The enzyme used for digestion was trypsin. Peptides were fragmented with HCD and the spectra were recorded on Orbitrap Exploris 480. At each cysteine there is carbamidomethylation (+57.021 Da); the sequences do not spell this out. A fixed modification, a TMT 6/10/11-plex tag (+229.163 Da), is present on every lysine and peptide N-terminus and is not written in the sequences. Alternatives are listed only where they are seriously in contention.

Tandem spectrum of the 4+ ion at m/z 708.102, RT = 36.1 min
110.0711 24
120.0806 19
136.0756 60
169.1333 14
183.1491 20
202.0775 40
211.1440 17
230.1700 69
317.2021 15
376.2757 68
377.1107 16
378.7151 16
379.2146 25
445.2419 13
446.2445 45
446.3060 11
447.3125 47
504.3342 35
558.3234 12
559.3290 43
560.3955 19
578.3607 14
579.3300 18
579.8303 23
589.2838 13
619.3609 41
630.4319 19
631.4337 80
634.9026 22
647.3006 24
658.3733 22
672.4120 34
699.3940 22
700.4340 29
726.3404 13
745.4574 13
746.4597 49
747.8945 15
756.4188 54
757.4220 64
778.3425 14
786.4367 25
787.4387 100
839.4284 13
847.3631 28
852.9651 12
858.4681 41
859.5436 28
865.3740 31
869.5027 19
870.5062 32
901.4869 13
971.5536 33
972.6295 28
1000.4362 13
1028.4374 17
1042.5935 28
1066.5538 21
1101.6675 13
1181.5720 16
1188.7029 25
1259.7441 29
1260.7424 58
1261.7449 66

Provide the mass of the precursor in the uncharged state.
It is 2828.379 Da, since (m/z − 1.00728) × 4 gives that value.

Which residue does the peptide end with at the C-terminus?
Arginine [R].

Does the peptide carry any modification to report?
Yes - deamidation on N13.

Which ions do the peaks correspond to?
589.2838: y4, 726.3404: y5, 839.4284: y6, 1066.5538: y9, 1181.5720: y10, 747.8945: y13++, 852.9651: y15++, 901.4869: y16++, 647.3006: b3, 778.3425: b4, 865.3740: b5, 1028.4374: b6, 847.3631: b5-H2O, 1000.4362: a6, 110.0711: H immonium, 136.0756: Y immonium, 230.1700: intact tag

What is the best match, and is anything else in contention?
ECQMSYPPIVTIN[Deamidated]GGILHNHYR
Estimated confidence: strong